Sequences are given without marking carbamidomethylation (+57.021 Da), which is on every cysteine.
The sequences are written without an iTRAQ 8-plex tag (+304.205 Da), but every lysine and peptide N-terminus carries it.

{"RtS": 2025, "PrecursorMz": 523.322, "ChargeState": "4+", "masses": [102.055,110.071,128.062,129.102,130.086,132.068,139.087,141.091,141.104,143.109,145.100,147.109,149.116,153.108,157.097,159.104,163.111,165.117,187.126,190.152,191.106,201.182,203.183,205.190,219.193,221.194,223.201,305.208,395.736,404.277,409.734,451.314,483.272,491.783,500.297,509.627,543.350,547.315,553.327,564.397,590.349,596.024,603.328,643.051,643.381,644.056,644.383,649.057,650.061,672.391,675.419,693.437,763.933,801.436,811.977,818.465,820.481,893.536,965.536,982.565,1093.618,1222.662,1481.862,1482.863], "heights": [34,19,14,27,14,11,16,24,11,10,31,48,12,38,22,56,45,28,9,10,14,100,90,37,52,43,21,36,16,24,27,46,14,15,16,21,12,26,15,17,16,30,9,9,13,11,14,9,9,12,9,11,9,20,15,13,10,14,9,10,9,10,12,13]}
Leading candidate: VREEFKELK [0.99]
Modified residues: only the fixed ones
Monoisotopic mass: 2089.2664 Da
Share of listed intensity explained: 26%
Stretches of unproven order: R2-E4
Fragment ions: 102.055: immonium E; 305.208: tag ion; 404.277: b1; 409.734: b4^2; 451.314: y1; 483.272: b5^2; 509.627: b7^3; 543.350: b2-NH3; 547.315: b8^3; 564.397: y2; 672.391: b3-NH3; 675.419: y3-H2O; 693.437: y3; 763.933: b7^2; 801.436: b4-NH3; 811.977: b8-NH3^2; 818.465: b4; 820.481: b8^2; 965.536: b5

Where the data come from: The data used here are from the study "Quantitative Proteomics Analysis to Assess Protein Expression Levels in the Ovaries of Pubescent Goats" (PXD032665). Sample from Capra hircus. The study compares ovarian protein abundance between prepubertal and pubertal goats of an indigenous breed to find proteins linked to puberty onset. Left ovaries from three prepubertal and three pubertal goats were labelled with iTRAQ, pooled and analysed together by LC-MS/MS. The sample: strain: Anhui white goat; material: ovary; itraq mix: prepubertal and pubertal ovaries. Digestion enzyme: trypsin. The experiment used Q Exactive HF as its mass spectrometer.